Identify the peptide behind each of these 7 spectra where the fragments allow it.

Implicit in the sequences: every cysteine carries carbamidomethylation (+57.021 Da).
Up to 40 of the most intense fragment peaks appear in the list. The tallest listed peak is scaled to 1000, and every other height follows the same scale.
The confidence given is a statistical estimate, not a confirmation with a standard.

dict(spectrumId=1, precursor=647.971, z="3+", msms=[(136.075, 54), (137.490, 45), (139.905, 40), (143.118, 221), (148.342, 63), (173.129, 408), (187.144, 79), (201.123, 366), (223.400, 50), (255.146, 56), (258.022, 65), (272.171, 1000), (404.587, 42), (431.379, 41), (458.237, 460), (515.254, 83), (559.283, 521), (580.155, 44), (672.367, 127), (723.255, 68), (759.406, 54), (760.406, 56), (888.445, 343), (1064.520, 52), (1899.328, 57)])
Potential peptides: none found

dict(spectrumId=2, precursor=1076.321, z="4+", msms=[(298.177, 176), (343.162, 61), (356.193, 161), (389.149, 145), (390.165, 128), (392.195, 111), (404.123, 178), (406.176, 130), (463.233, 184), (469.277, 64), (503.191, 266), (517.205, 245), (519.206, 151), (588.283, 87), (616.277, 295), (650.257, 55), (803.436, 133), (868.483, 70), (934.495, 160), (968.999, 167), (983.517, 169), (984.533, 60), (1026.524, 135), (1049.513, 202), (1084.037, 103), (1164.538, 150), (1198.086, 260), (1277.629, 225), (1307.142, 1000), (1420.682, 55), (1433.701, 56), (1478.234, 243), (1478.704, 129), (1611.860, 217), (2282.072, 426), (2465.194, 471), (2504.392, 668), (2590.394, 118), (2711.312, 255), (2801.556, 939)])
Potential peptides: {"IQNLTGLQDPYEEPLSPDLIVYTAKETIEESTNKILVK": 0.60}
Matched peaks: [(2504.392, "y22"), (2801.556, "y25"), (1611.860, "y28^2"), (356.193, "b3"), (469.277, "b4"), (868.483, "b8"), (983.517, "b9"), (298.177, "int PLS"), (390.165, "int PYE"), (519.206, "int PYEE")]

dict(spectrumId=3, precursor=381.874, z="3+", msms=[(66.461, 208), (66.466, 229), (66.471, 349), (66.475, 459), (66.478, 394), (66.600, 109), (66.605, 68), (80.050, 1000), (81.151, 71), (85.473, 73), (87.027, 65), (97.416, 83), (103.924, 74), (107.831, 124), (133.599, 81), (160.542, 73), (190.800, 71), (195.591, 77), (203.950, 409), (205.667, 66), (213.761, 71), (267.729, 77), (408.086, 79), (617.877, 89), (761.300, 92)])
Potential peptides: no confident match

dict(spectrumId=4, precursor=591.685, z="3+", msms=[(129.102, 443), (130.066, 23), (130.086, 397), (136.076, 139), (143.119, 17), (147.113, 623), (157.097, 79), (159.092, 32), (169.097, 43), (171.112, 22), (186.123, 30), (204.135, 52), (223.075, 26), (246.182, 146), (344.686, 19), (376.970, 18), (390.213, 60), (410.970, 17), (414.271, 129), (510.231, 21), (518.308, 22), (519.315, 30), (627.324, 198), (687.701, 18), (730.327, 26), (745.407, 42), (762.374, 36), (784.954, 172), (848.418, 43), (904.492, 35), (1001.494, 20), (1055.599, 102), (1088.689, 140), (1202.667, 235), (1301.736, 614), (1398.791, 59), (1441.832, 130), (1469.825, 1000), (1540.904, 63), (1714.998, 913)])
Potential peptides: unidentified

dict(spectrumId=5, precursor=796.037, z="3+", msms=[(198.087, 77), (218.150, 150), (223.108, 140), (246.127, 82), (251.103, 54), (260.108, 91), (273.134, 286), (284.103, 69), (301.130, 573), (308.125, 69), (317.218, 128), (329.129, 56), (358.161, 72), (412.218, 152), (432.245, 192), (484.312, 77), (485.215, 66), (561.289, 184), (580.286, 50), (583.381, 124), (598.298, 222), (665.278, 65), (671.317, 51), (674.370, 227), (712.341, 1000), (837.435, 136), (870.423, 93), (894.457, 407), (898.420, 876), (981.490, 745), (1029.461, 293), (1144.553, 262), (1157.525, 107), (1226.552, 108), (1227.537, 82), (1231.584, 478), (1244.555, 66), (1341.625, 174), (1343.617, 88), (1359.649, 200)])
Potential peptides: no peptide assigned

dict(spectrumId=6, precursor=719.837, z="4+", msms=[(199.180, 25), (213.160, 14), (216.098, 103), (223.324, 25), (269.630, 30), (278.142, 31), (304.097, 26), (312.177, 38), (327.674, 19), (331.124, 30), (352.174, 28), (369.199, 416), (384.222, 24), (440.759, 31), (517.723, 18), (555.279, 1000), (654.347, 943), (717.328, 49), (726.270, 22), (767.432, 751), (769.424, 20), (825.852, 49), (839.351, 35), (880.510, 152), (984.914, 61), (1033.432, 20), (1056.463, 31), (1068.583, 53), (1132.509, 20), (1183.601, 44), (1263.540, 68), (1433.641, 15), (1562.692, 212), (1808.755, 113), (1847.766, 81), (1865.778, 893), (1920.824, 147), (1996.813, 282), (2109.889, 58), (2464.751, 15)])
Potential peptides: none found

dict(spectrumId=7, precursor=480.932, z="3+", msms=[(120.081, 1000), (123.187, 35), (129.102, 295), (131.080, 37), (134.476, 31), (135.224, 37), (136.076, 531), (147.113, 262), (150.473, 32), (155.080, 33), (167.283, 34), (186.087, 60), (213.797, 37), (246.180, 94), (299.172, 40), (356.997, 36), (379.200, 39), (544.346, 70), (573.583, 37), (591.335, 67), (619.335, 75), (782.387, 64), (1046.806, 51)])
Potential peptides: no peptide assigned

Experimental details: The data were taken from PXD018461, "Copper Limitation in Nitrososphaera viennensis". The material is from Nitrososphaera viennensis EN76. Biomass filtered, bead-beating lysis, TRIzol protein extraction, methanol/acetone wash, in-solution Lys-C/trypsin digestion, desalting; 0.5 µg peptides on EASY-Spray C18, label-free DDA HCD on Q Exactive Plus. Cleavage enzyme: trypsin. The spectra were recorded on Q Exactive Plus. Peaks come from MaxQuant's processed lists, in which most multiply charged fragments are given as 1+.